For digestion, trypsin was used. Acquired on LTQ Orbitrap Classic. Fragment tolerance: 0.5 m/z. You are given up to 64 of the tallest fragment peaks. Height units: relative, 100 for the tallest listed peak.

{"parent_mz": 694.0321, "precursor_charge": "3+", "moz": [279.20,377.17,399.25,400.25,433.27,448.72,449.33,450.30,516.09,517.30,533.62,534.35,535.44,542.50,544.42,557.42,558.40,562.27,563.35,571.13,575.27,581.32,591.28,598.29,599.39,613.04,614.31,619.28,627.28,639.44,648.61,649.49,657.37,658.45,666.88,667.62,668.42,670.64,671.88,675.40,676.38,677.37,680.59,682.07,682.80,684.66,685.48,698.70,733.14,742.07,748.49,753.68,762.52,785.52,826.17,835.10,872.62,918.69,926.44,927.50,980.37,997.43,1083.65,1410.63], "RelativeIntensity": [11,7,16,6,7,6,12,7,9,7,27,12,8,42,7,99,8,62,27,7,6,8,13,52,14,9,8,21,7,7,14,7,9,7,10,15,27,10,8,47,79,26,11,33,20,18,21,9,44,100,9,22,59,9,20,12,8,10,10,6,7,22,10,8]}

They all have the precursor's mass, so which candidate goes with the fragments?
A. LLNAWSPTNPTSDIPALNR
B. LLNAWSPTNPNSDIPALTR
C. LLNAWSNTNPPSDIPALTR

B (LLNAWSPTNPNSDIPALTR).

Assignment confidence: 99%
Fragment ions:
557.42 → y5
279.20 → y5^2
670.64 → y6
785.52 → y7
872.62 → y8
1083.65 → y10
542.50 → y10^2
698.70 → y13^2
742.07 → y14^2
835.10 → y15^2
598.29 → b5
685.48 → b6
997.43 → b9
648.61 → b12^2
1410.63 → b13
762.52 → b14^2
733.14 → y14-H2O^2
826.17 → y15-H2O^2
918.69 → y17-H2O^2
581.32 → b5-NH3
668.42 → b6-NH3
639.44 → b12-H2O^2
753.68 → b14-H2O^2
657.37 → a6
558.40 → y5 iso1